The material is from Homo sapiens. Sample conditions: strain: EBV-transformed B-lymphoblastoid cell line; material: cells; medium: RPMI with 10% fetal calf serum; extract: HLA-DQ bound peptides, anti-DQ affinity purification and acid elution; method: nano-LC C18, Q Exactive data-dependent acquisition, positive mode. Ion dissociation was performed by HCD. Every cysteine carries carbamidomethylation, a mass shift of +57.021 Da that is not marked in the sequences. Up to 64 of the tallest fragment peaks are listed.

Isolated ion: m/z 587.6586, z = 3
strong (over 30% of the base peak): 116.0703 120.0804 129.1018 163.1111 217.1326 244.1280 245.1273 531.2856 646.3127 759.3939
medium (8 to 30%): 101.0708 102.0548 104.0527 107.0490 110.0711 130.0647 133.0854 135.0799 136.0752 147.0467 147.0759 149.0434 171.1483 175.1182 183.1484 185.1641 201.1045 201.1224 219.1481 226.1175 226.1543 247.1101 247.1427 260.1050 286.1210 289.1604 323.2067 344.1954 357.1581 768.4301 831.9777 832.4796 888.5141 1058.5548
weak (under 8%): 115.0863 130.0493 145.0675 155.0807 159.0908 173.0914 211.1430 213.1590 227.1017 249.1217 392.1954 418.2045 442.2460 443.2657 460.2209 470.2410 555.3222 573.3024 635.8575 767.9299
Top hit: FPFVVLGNKIDLENR (secure)
Modifications: none | Chemical formula: C82H129N21O22 | Intensity explained: 36% | Bond coverage: 10 of 14 | Protein: Ras-related protein Rab-7a (RAB7A, P51149) | Protein positions: 118-132 | Observed mass: 1759.954 Da | Stretches of unproven order: F1-P2, V5-L6, G7-K9
Annotated peaks:
ion	m/z
Imm-E	102.0548
Imm-F	120.0804
y1	175.1182
a2	217.1326
b2	245.1273
y2	289.1604
PFV internal	344.1954
b3	392.1954
y3	418.2045
PFVV internal	443.2657
y4	531.2856
y11²⁺	635.8575
y5	646.3127
y6	759.3939
y9	1058.5548